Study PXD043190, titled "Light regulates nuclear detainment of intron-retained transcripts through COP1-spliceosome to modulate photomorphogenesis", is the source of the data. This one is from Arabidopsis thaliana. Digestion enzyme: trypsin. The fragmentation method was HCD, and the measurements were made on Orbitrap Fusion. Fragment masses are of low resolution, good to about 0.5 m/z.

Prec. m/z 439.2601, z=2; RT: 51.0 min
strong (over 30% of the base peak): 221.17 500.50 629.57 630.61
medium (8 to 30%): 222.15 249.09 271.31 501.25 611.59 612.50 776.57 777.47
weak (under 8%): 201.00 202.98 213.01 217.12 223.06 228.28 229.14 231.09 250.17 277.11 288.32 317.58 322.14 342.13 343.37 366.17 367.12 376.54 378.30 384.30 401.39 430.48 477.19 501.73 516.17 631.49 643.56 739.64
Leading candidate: TFEVLLR (very high, 99%)
Modifications: none; Formula: C41H68N10O11; Theoretical neutral mass: 876.5069 Da; Mass error: -1.4 ppm; Bonds covered: 5 of 6; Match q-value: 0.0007; Neutral mass: 876.506 Da
Fragment matches:
221.17	a2
629.57	y5
630.61	y5 isotope
500.50	y4
249.09	b2
776.57	y6
271.31	y2-NH3
401.39	y3
384.30	y3-NH3
288.32	y2
378.30	b3
231.09	b2-H2O
477.19	b4